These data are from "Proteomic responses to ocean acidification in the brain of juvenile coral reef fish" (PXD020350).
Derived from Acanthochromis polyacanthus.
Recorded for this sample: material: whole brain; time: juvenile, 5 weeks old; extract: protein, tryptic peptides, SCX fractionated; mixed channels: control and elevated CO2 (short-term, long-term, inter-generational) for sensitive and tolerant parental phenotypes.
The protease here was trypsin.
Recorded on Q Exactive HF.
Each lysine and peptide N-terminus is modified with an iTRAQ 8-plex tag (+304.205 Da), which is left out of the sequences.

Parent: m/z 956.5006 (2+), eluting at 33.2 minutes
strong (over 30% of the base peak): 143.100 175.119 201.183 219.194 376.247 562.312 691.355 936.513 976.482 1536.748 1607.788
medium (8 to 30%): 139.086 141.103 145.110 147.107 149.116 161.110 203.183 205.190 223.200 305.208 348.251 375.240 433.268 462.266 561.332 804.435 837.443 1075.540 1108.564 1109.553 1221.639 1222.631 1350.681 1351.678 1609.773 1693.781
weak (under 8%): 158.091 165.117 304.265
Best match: AGEELGDVFEVSSIR 99%
Chemical formula: C76[13C]7H134N21[15N]O29 | Mass error: -1.3 ppm | Matched intensity: 56% | Bond coverage: 12 of 14 | Protein match: Zgc:152830 (A0A3Q1FQX3) | Location: 412-426 | Species: Acanthochromis polyacanthus | Precursor neutral mass: 1910.987 Da | Stretches of unproven order: G6-D7, S13-I14
Fragment assignments:
158.091 → y(1)-NH3
175.119 → y(1)
348.251 → a(1)
375.240 → y(3)
376.247 → b(1)
433.268 → b(2)
462.266 → y(4)
561.332 → y(5)
562.312 → b(3)
691.355 → b(4)
804.435 → b(5)
837.443 → y(7)
936.513 → y(8)
976.482 → b(7)
1075.540 → b(8)
1108.564 → y(10)
1221.639 → y(11)
1222.631 → b(9)
1350.681 → y(12)
1351.678 → b(10)
1536.748 → y(14)